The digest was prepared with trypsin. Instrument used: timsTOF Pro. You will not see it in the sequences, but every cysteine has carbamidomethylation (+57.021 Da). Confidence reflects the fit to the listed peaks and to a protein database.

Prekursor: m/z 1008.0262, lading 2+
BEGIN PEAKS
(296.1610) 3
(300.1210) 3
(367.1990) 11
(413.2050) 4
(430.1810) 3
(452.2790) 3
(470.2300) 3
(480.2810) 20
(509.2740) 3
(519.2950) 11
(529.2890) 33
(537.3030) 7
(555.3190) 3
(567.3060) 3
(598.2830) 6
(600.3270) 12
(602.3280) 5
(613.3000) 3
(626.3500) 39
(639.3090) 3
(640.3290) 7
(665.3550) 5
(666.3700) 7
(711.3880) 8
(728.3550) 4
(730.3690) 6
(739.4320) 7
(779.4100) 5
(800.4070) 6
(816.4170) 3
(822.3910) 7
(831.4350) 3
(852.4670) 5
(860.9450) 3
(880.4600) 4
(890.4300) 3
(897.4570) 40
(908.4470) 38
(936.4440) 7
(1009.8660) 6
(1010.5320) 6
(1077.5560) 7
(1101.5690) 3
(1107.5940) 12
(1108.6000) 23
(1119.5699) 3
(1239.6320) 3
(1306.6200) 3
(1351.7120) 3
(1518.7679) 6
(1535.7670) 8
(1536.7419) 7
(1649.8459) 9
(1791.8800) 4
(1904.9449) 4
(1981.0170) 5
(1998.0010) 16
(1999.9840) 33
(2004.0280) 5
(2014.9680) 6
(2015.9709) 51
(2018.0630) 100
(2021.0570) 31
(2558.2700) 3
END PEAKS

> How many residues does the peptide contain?
Residues: 19.

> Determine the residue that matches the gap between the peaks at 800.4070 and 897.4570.
Between the peaks lies a gap of 97.0500, matching proline (P), for which the residue mass is 97.0528.

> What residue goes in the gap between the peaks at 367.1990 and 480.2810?
The gap comes to 113.0820. The residue that fits is leucine or isoleucine (L/I), residue mass 113.0841.

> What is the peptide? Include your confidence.
* [Gln->pyro-Glu]-QLAALGQNEPLPAEAPWAR (firm)

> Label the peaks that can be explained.
296.1610 is b3+, 367.1990 is b4+, 480.2810 is b5+, 519.2950 is b6-H2O+, 529.2890 is y4+, 537.3030 is b6+, 600.3270 is y5+, 665.3550 is b7+, 779.4100 is b8+, 800.4070 is y7+, 816.4170 is y15-NH3++, 890.4300 is b9-H2O+, 897.4570 is y8+, 908.4470 is b9+, 1010.5320 is y9+, 1101.5690 is b11-NH3+, 1107.5940 is y10+, 1535.7670 is y14+

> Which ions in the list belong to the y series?
y4, y5, y7, y8, y9, y10 and y14.

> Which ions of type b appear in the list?
b3, b4, b5, b6, b7, b8 and b9.

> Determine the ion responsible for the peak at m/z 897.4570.
m/z 897.4570 is labelled y8+, which refers to the last 8 residues (PAEAPWAR), charge 1+.